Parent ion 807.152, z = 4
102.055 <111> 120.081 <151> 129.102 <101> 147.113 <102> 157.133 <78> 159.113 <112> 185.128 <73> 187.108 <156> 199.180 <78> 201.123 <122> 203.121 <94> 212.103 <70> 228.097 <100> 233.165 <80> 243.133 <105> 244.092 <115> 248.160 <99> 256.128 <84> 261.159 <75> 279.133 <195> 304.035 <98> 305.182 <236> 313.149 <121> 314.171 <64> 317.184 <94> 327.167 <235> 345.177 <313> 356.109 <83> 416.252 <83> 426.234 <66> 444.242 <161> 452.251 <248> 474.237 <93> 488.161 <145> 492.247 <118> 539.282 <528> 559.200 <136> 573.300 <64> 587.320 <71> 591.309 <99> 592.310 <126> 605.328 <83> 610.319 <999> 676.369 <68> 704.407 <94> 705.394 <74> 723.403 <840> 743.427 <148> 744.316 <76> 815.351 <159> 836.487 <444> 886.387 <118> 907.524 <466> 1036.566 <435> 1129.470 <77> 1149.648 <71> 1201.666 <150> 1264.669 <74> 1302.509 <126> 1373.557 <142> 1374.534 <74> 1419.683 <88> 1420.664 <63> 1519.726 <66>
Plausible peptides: {"VSSAVFIAGDNKDDVANEEDIEALIASFGTK": 0.99}
PTMs: none | Theoretical neutral mass: 3224.5725 Da | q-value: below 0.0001 | Protein: Chemotaxis protein (HCBAA847_0297, A0AAI8MHG5) | Position in protein: 194-224 | Protein's organism: Helicobacter cinaedi | Neutral mass: 3224.579 Da
Ion assignments: 102.055 -> imm. E, 120.081 -> imm. F, 129.102 -> y1-H2O, 147.113 -> y1, 157.133 -> internal-IA-CO, 159.113 -> a2, 185.128 -> internal-IA, 187.108 -> b2, 233.165 -> internal-FI-CO, 243.133 -> internal-IE, 244.092 -> internal-NE, 248.160 -> y2, 256.128 -> b3-H2O, 261.159 -> internal-FI, 305.182 -> y3, 314.171 -> internal-IEA, 317.184 -> a4, 327.167 -> b4-H2O, 345.177 -> b4, 416.252 -> a5, 426.234 -> b5-H2O, 444.242 -> b5, 452.251 -> y4, 488.161 -> internal-NEED, 539.282 -> y5, 573.300 -> b6-H2O, 591.309 -> b6, 592.310 -> y6-H2O, 610.319 -> y6, 705.394 -> y7-H2O, 723.403 -> y7, 836.487 -> y8, 907.524 -> y9, 1036.566 -> y10, 1149.648 -> y11, 1264.669 -> y12, 1419.683 -> b14

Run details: Source species: Helicobacter cinaedi CCUG 18818 = ATCC BAA-847. Bacterial cells lysed in SDS/urea, reduced with DTT, alkylated with iodoacetamide, trypsin digested, StageTip desalted; nanoLC on 50 cm C18 column, Q Exactive HF-X DDA top-15 HCD; Mascot and X! Tandem search. Experimental condition: strain: ATCC BAA-847. Enzyme: trypsin.